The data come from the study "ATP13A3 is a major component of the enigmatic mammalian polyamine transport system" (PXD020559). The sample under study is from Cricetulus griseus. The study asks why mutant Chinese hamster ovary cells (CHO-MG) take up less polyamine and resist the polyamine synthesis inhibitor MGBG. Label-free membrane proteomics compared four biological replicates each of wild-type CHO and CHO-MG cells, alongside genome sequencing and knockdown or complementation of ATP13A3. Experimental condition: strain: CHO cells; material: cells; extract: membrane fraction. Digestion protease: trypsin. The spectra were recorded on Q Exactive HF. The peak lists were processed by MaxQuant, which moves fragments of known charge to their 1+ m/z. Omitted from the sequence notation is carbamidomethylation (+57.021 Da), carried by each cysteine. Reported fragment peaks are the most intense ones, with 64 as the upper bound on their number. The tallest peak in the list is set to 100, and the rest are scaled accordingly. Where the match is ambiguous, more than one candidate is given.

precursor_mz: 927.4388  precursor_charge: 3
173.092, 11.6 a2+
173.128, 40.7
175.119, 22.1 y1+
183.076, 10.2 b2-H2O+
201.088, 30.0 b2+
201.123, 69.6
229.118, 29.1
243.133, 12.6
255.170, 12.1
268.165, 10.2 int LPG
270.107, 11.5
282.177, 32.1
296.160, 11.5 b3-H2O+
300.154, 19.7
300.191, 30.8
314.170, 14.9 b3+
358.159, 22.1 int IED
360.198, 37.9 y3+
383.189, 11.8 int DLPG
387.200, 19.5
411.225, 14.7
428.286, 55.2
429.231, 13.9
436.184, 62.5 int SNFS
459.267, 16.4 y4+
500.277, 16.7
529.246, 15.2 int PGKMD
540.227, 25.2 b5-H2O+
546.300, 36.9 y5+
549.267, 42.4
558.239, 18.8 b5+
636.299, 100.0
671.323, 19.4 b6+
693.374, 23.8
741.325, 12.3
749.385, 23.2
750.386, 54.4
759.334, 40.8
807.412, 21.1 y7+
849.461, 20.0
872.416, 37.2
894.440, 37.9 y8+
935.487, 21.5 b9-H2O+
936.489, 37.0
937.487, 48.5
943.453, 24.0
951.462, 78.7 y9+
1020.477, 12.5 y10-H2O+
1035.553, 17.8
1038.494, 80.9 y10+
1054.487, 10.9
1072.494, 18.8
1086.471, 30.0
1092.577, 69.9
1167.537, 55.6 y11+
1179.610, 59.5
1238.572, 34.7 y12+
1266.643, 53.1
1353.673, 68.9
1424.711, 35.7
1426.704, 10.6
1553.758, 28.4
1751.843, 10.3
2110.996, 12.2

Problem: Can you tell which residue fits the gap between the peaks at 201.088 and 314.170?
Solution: The gap amounts to 113.082; the matching residue is leucine or isoleucine (L/I) at residue mass 113.084.

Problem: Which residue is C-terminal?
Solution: Arginine [R].

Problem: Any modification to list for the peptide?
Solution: No reportable modification.

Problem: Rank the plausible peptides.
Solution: EAIEDLPGKMDTELAESGSNFSVGQR [confident]

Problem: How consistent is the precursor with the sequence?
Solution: The m/z calculates to 927.4396, so the error is -0.9 ppm.

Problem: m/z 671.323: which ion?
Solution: Peak at m/z 671.323, assigned b6+: the first 6 residues (EAIEDL), charge 1+.

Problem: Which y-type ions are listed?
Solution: y1, y3, y4, y5, y7, y8, y9, y10, y11 and y12.

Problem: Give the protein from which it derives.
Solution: Multidrug resistance-associated protein 4 (Abcc4, A0A9J7J5H4), residues 1157 to 1182 (not unique: other genes encoding it, 3).